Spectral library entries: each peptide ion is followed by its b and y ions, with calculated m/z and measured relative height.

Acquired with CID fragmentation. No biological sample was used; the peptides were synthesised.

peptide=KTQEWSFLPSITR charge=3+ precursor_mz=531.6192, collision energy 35
- 276.167   1 y2
- 287.171   57 y5++
- 343.713   8 y6++
- 380.685   1 b6++
- 389.251   5 y3
- 417.248   2 y7++
- 454.219   5 b7++
- 460.764   1 y8++
- 476.283   11 y4
- 487.251   2 b4
- 510.761   100 b8++
- 559.287   3 b9++
- 573.336   100 y5
- 602.803   1 b10++
- 659.346   1 b11++
- 673.330   1 b5
- 686.420   4 y6
- 760.362   2 b6
- 833.488   1 y7
- 907.431   16 b7
- 1020.515   21 b8

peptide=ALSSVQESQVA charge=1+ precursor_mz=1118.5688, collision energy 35
- 586.320   2 b6
- 661.315   3 y6
- 715.362   7 b7
- 802.394   5 b8
- 930.453   26 b9
- 934.448   2 y9
- 1029.521   100 b10

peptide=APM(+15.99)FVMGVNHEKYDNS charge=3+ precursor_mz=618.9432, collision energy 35
- 316.133   3 b3
- 446.693   8 y7++
- 463.201   8 b4
- 498.183   5 y4
- 503.715   16 y8++
- 550.754   5 b10++
- 553.249   8 y9++
- 562.269   14 b5
- 581.760   16 y10++
- 626.278   5 y5
- 647.280   43 y11++
- 679.323   8 b12++
- 693.310   5 b6
- 696.814   30 y12++
- 750.331   5 b7
- 755.321   11 y6
- 760.855   8 b13++
- 770.348   100 y13++
- 818.368   27 b14++
- 843.866   100 y14++
- 849.400   5 b8
- 875.390   14 b15++
- 892.380   14 y7
- 963.443   5 b9
- 1006.422   3 y8